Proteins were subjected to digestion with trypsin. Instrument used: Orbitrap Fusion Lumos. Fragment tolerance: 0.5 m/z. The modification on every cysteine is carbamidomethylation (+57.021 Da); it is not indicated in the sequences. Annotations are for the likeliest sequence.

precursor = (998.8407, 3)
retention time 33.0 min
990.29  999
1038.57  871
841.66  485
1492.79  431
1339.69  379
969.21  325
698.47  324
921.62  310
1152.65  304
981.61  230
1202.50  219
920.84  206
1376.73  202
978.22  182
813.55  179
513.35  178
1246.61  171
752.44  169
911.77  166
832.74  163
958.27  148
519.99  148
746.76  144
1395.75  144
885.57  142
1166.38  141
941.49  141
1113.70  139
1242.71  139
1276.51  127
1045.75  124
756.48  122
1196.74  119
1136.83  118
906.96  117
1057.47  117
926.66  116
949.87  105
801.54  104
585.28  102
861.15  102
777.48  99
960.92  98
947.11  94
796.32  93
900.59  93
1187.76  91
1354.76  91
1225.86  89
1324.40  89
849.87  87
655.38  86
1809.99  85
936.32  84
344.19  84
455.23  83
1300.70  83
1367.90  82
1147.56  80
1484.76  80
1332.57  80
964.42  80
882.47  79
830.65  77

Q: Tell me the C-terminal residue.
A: Arginine [R].

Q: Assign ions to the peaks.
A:
m/z 513.35: y4
m/z 698.47: y6 +GQ
m/z 813.55: y7 +D
m/z 1038.57: y9 +PQ
m/z 519.99: y9²⁺
m/z 1152.65: y10 +N
m/z 1395.75: y12 +GW
m/z 1492.79: y13 +P
m/z 1809.99: y16 +DTT
m/z 1147.56: y21²⁺
m/z 1196.74: y22²⁺ +V
m/z 1246.61: y23²⁺ +V
m/z 1300.70: b13
m/z 1187.76: y22-H2O²⁺
m/z 585.28: b6-H2O
m/z 941.49: y8 or b10-NH3

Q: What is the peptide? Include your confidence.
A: TGTPFVVAANKVDTTPGWNPQDGQPIQR
Est. probability: 99%

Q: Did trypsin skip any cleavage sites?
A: The count is 1, after K11.

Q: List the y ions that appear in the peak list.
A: y4, y6, y7, y9, y10, y12, y13, y16, y21, y22 and y23.

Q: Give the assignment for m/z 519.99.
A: Ion: y9²⁺. m/z: 519.99. Corresponds to the last 9 residues (PQDGQPIQR), charge 2+.